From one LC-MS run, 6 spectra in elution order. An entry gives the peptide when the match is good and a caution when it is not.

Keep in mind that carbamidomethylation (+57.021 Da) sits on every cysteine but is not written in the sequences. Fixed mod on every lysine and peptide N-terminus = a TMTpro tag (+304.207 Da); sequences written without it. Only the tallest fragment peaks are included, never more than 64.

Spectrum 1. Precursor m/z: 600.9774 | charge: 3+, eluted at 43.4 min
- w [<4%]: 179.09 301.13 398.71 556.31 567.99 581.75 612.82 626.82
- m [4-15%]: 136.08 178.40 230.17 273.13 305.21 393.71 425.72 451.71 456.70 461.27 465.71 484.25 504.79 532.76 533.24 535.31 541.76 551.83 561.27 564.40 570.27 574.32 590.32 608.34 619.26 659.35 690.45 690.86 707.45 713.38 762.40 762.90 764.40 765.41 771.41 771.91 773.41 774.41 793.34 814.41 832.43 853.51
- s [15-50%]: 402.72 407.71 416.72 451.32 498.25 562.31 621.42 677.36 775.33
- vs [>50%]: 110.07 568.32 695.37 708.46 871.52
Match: S(+79.97)SFSHYSGLK [65%]; or SS(+79.97)FSHYSGLK [30%]
Species: Homo sapiens
Precursor neutral mass: 1799.910 Da
Peak identities for the leading candidate:
708.46  y4
568.32  prec-H3PO4^3
871.52  y5
110.07  H immonium
695.37  b4-H3PO4
416.72  b5-H3PO4^2
451.32  y1
621.42  y3
775.33  b4-H2O
498.25  b6-H3PO4^2
564.40  y2
608.34  b3-H3PO4
541.76  b7-H3PO4^2
570.27  b8-H3PO4^2
465.71  b5^2
136.08  Y immonium
456.70  b5-H2O^2
504.79  y6^2
832.43  b5-H3PO4
461.27  b2-H3PO4
305.21  intact tag
793.34  b4
619.26  b8^2
853.51  y5-H2O
690.45  y4-H2O
273.13  internal HY-CO
301.13  internal HY
626.82  b9-H3PO4^2
581.75  b7-H2O^2

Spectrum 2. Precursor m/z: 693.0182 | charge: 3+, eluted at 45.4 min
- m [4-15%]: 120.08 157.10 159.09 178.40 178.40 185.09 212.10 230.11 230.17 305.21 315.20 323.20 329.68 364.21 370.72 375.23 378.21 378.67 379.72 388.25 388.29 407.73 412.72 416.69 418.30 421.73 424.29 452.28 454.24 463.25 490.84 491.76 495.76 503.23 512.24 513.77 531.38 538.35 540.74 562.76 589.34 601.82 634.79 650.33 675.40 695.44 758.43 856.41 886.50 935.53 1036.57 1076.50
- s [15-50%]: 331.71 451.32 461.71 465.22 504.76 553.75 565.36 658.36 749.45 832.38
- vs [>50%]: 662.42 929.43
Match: FHS(+79.97)PSTTWSPNK [99%]
Matched intensity: 52%
Species: Homo sapiens
Precursor neutral mass: 2076.033 Da
Peak identities:
662.42  y3
749.45  y4
451.32  y1
658.36  b3-H3PO4
565.36  y2
331.71  y3^2
461.71  b5-H2O^2
329.68  b3-H3PO4^2
935.53  y5
305.21  intact tag
452.28  b1
589.34  b2
159.09  W immonium
120.08  F immonium
562.76  b7-H2O^2
512.24  b6-H2O^2
378.67  b3^2
378.21  b4-H3PO4^2
1036.57  y6
185.09  internal PS
375.23  y4^2
323.20  y3-NH3^2
421.73  b5-H3PO4^2
157.10  internal PS-CO
212.10  internal PN
424.29  a1

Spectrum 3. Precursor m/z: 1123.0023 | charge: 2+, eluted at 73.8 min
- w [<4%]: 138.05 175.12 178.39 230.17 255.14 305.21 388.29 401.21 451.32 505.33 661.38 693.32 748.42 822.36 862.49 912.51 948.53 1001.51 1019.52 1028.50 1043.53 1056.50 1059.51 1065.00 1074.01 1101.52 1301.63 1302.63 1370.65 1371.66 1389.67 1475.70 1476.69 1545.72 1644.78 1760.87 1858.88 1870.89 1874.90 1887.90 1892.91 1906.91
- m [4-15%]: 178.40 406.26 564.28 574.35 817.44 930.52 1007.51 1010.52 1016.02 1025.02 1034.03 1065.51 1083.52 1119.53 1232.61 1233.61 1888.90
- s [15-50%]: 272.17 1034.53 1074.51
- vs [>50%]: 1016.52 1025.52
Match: TVS(+79.97)SSS(+79.97)LPSLEEYEPR [95%]
Matched intensity: 22%
Species: Homo sapiens
Precursor neutral mass: 2243.990 Da
Peak identities:
272.17  y2
1119.53  y9
406.26  b1
1233.61  y10 13C
574.35  b3-H3PO4
1232.61  y10
564.28  y4
693.32  y5
255.14  y2-NH3
305.21  intact tag
505.33  b2
1074.01  prec-H3PO4^2
175.12  y1
1476.69  y13-H3PO4 13C
1302.63  y11-H3PO4 13C
1301.63  y11-H3PO4
401.21  y3
661.38  b4-H3PO4
748.42  b5-H3PO4
1028.50  b7-H3PO4
822.36  y6
1101.52  y9-H2O
1475.70  y13-H3PO4

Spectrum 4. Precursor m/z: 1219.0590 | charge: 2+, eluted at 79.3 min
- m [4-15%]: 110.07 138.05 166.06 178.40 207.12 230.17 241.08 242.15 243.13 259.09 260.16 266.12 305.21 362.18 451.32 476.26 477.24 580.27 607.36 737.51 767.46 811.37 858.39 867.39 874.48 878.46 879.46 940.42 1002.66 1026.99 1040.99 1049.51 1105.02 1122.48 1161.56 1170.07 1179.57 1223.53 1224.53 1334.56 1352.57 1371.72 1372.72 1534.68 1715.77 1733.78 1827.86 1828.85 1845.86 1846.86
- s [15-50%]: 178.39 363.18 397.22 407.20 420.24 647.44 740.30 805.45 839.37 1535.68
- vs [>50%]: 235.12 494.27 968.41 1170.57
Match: DCCVEPGTELS(+79.97)PTLPHQL [99%]
Matched intensity: 68%
Species: Homo sapiens
Precursor neutral mass: 2436.103 Da
Peak identities:
968.41  b5
235.12  internal PH
494.27  y4
839.37  b4
363.18  internal PHQ
397.22  y3
1535.68  b11-H3PO4 13C
740.30  b3
420.24  b1
805.45  y7
1534.68  b11-H3PO4
1372.72  y13-H3PO4 13C
1352.57  b9
1371.72  y13-H3PO4
476.26  y4-H2O
1846.86  b14-H3PO4 13C
260.16  y2
811.37  a4
207.12  internal PH-CO
242.15  y2-H2O
243.13  y2-NH3
266.12  internal HQ
1170.07  prec-H3PO4^2
580.27  b2
1845.86  b14-H3PO4
477.24  y4-NH3
607.36  y5
940.42  a5
305.21  intact tag
1224.53  b8 13C
110.07  H immonium
1223.53  b8
1122.48  b7
874.48  y8-H3PO4
1334.56  b9-H2O

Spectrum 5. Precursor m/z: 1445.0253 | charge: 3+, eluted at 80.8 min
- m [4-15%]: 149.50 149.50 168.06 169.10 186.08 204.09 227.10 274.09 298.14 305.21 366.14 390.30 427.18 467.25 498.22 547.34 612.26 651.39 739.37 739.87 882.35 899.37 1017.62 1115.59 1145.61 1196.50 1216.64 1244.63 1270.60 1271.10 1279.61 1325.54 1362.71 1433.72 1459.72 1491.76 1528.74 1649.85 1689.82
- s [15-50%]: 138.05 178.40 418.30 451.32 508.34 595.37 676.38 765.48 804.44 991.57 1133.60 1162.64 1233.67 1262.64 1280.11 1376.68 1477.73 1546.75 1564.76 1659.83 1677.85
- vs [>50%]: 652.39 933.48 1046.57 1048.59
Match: IEEQELSENTSLPAEEANGSLS(+79.97)EEEANGPELGSGK [65%]; or IEEQELSENTSLPAEEANGS(+79.97)LSEEEANGPELGSGK [25%]
Species: Homo sapiens
Precursor neutral mass: 4332.054 Da
Peak identities for the leading candidate:
652.39  y4
1048.59  y8
1046.57  b6
933.48  b5
991.57  y7
1162.64  y9
765.48  y5
1659.83  b12-H2O
508.34  y2
1233.67  y10
595.37  y3
1133.60  b7
1262.64  b8
1677.85  b12
1564.76  b11
804.44  b4
1546.75  b11-H2O
676.38  b3
418.30  b1
1280.11  y23-H3PO4^2 13C
1376.68  b9
451.32  y1
1477.73  b10
1362.71  y11
1244.63  b8-H2O
427.18  internal PAEE
547.34  b2
298.14  internal PAE
1279.61  y23-H3PO4^2
498.22  internal PAEEA
1649.85  a12
1145.61  y9-NH3
1491.76  y12
1115.59  b7-H2O
1216.64  y10-NH3
390.30  a1
612.26  internal PAEEAN
1689.82  y14-H3PO4
305.21  intact tag
169.10  internal PA
1459.72  b10-H2O
227.10  internal PE

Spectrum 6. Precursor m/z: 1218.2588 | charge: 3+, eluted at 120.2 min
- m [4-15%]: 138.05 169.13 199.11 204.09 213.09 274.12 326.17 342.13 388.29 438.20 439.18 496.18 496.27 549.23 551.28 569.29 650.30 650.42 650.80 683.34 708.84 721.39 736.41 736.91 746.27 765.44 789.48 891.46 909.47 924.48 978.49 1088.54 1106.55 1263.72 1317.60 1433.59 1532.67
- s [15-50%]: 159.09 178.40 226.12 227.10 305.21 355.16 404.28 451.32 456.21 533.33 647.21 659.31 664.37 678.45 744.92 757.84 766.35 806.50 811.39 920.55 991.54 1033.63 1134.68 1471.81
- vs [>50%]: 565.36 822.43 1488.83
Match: VEMGTSS(+79.97)QNDVDMSWIPQETLNQINK [95%]
Matched intensity: 65%
Species: Homo sapiens
Precursor neutral mass: 3651.755 Da
Peak identities:
1488.83  y10
565.36  y2
822.43  b5
451.32  y1
920.55  y5
678.45  y3
159.09  W immonium
355.16  internal PQE
744.92  y10^2
226.12  internal PQ
806.50  y4
664.37  b3
404.28  b1
1134.68  y7
533.33  b2
1471.81  y10-NH3
1033.63  y6
456.21  internal PQET
305.21  intact tag
721.39  b4
909.47  b6
1263.72  y8
1106.55  b8-H3PO4
978.49  b7-H3PO4
569.29  internal PQETL
736.91  y10-NH3^2 13C
736.41  y10-NH3^2
1532.67  b11
1433.59  b10
789.48  y4-NH3
683.34  internal PQETLN
274.12  internal SW
891.46  b6-H2O

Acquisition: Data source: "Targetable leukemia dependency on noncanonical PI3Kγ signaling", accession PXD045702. Species of origin: Homo sapiens. Sample details: extract: phosphopeptide enrichment (Fe-NTA). The digest was prepared with trypsin. Run on Orbitrap Fusion Lumos, fragmented with HCD.